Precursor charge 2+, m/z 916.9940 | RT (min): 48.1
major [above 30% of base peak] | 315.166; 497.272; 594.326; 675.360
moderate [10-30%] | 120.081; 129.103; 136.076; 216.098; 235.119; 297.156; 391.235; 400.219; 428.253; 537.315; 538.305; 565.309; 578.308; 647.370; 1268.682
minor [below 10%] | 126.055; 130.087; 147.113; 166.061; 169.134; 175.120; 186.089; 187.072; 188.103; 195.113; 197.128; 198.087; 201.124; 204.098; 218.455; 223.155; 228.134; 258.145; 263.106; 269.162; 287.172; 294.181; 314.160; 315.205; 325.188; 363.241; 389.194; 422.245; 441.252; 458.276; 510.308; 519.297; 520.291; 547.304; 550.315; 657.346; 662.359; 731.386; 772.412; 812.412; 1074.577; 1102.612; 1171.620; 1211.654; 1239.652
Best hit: NTVIHPPPVFHPPPVQG (confidence 0.99)
Precursor mass error: +0.1 ppm
Cleavages seen: 11 of 16
Protein: GPI anchored protein, putative (AFUA_4G09600, Q4WPK6)
Residues whose order the peaks leave open: N1-T2, P8-F10, P14-V15, Q16-G17
Explained peaks:
- 204.098: y(2)
- 400.219: y(4)
- 497.272: y(5)
- 594.326: y(6)
- 731.386: y(7)
- 1074.577: y(10)
- 1171.620: y(11)
- 1268.682: y(12)
- 216.098: b(2)
- 315.166: b(3)
- 428.253: b(4)
- 565.309: b(5)
- 662.359: b(6)
- 1102.612: b(10)
- 1239.652: b(11)
- 186.089: y(2)-H2O
- 187.072: y(2)-NH3
- 198.087: b(2)-H2O
- 297.156: b(3)-H2O
- 547.304: b(5)-H2O
- 188.103: a(2)
- 287.172: a(3)
- 537.315: a(5)
- 169.134: internal-PV-CO
- 195.113: internal-PP
- 197.128: internal-PV
- 201.124: internal-TV
- 228.134: internal-VQ
- 235.119: internal-HP
- 294.181: internal-PPV
- 325.188: internal-PVQ
- 391.235: internal-PPPV
- 441.252: internal-PPVF
- 538.305: internal-PPPVF
- 578.308: internal-PPVFH
- 675.360: internal-PPPVFH
- 120.081: imm(F)

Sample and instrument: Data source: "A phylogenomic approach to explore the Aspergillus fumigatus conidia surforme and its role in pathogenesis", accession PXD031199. Conditions of this sample: material: conidial surface peptides (trypsin shaving); medium: potato dextrose agar. Protease for the digest: trypsin. Instrument of acquisition: Q Exactive HF.